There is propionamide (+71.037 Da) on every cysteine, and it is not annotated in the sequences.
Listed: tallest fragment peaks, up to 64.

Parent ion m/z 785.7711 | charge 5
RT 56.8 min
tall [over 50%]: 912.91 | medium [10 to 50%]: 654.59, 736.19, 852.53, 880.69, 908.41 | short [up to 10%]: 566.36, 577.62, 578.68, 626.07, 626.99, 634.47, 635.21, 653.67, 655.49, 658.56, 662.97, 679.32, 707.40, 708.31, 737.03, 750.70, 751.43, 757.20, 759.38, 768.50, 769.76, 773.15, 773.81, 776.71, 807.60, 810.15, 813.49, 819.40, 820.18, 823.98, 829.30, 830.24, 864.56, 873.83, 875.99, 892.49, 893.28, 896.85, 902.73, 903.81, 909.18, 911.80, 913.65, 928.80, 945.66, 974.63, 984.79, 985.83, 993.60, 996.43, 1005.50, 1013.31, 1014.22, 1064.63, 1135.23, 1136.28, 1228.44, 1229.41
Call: FMELLEEIHGSGRPGEGQGPM(ox)GEYGPPPSEDLPSRR [0.90]
Mods: oxidation on M21 | Explained intensity: 18% | Bond coverage: 5 of 35
Peaks accounted for:
* 626.07 = y11(2+)
* 634.47 = b5
* 654.59 = y12(2+)
* 736.19 = y13(2+)
* 880.69 = y25(3+)

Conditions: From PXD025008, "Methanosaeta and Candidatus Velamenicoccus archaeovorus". Sample details: run type: fraction series; organism: Methanosaeta and Candidatus Velamenicoccus archaeovorus (enrichment culture); material: cells; medium: methanogenic medium with limonene as carbon source; fraction: gel slice 10. Enzyme: trypsin. Instrument: LTQ Orbitrap Velos (fragmentation by CID). Fragments were measured at unit resolution, so match them within 0.5 m/z.